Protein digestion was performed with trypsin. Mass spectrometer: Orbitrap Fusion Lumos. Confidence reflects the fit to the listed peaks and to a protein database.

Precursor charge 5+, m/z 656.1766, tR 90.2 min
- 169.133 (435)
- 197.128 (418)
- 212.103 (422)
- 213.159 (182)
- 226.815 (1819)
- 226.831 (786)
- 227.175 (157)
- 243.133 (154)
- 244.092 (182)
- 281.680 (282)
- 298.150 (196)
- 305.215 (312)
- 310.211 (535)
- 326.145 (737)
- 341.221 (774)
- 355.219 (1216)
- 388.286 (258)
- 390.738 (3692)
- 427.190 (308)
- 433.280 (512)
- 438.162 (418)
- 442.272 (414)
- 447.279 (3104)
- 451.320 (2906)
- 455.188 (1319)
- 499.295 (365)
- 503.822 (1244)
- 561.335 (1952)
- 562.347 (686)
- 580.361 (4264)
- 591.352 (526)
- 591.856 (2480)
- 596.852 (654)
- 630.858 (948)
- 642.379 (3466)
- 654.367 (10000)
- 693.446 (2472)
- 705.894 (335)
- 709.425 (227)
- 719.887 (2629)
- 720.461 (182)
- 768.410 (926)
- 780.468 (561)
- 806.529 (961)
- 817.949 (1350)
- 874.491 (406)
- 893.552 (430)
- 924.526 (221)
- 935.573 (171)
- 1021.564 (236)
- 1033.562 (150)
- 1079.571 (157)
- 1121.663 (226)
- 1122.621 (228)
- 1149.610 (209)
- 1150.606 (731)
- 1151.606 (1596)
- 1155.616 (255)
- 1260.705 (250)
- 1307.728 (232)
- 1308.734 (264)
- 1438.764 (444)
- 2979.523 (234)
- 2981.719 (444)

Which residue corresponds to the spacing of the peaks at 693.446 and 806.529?
With a residue mass of 113.084, leucine or isoleucine (L/I) matches the gap of 113.083.

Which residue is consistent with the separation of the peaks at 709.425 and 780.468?
The gap amounts to 71.043; the matching residue is alanine (A) at residue mass 71.037.

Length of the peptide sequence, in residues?
Number of residues: 25.

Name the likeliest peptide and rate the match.
(+304.21)-HGPLALIDADMPVIVVAPNNELLEK(+304.21)
Confidence: very high

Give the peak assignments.
169.13 -> internal PV-CO; 197.13 -> internal PV; 212.10 -> internal PN; 213.16 -> internal VI; 227.18 -> internal LI; 243.13 -> internal EL; 244.09 -> internal NE; 281.68 -> y2-H2O++; 305.22 -> intact tag; 310.21 -> internal PVI; 326.15 -> internal PNN; 355.22 -> b4++; 390.74 -> b5++; 442.27 -> b1; 447.28 -> b6++; 451.32 -> y1; 455.19 -> internal PNNE; 499.30 -> b2; 503.82 -> b7++; 561.34 -> b8++; 562.35 -> y2-H2O; 580.36 -> y2; 596.85 -> b9++; 630.86 -> y8++; 654.37 -> b10++; 693.45 -> y3; 709.43 -> b4; 719.89 -> b11++; 768.41 -> b12++; 780.47 -> b5; 806.53 -> y4; 817.95 -> b13++; 874.49 -> b14++; 893.55 -> b6; 935.57 -> y5; 1121.66 -> b8; 1260.71 -> y8; 1307.73 -> b10; 1308.73 -> b10 isotope; 1438.76 -> b11

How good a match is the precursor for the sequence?
The error is +0.5 ppm, given a calculated m/z of 656.1762.

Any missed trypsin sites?
Zero missed sites.